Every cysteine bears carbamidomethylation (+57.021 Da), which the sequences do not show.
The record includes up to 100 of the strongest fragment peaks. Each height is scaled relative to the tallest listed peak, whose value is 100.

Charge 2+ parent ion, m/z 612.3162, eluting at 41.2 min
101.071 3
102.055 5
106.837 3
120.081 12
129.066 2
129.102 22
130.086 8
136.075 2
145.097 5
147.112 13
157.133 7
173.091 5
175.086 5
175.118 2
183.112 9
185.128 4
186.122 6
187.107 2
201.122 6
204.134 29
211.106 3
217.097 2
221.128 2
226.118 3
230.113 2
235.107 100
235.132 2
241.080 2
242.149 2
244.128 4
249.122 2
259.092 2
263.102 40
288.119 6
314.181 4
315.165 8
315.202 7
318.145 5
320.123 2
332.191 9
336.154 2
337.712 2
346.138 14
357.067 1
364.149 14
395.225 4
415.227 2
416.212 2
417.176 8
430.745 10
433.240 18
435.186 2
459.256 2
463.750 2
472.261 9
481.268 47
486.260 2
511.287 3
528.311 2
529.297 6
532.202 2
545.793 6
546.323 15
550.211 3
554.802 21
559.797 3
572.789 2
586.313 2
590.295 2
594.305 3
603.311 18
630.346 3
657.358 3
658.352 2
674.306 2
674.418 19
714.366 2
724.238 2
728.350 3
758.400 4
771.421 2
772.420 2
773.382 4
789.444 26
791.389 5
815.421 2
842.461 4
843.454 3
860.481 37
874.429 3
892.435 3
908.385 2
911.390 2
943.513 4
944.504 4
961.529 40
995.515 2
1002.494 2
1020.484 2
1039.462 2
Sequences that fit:
#1 DFTADKLTQGK, probability 0.99
Modified residues: none
Molecular formula: C53H86N14O19
Theoretical neutral mass: 1222.6194 Da
Precursor error: -1.2 ppm
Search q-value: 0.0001
Neutral mass: 1222.618 Da
Fragment annotation: [(101.071, "Imm-Q"), (120.081, "Imm-F"), (129.102, "y1-H2O"), (130.086, "y1-NH3"), (145.097, "internal TA-CO"), (147.112, "y1"), (173.091, "internal TA"), (186.122, "y2-H2O"), (187.107, "y2-NH3"), (204.134, "y2"), (221.128, "internal FT-CO"), (230.113, "internal TQ"), (235.107, "a2"), (244.128, "internal DK"), (249.122, "internal FT"), (263.102, "b2"), (288.119, "internal TAD"), (314.181, "y3-H2O"), (315.165, "y3-NH3"), (332.191, "y3"), (336.154, "a3"), (337.712, "y6^2+"), (346.138, "b3-H2O"), (364.149, "b3"), (395.225, "y7^2+"), (415.227, "y4-H2O"), (416.212, "y4-NH3"), (417.176, "b4-H2O"), (430.745, "y8^2+"), (433.240, "y4"), (435.186, "b4"), (472.261, "y9-H2O^2+"), (481.268, "y9^2+"), (528.311, "y5-H2O"), (529.297, "y5-NH3"), (532.202, "b5-H2O"), (545.793, "y10-H2O^2+"), (546.323, "y5"), (550.211, "b5"), (554.802, "y10^2+"), (603.311, "precursor-H2O^2+"), (674.418, "y6"), (772.420, "y7-NH3"), (773.382, "b7-H2O"), (789.444, "y7"), (791.389, "b7"), (843.454, "y8-NH3"), (860.481, "y8"), (874.429, "b8-H2O"), (892.435, "b8"), (943.513, "y9-H2O"), (944.504, "y9-NH3"), (961.529, "y9"), (1002.494, "b9-H2O")]

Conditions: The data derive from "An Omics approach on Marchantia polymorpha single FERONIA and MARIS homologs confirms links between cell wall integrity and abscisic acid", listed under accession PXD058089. The specimen is from Marchantia polymorpha. Conditions of this sample: run type: fraction series; material: thallus with rhizoids; pooled conditions: Tak-1, Tak-2, Mpfer-1, Mpmri-1; extract: strong cation exchange fractionation; fraction: SCX fraction 5. The protein sample was treated with trypsin for digestion. Instrument and fragmentation method: Q Exactive Plus, HCD.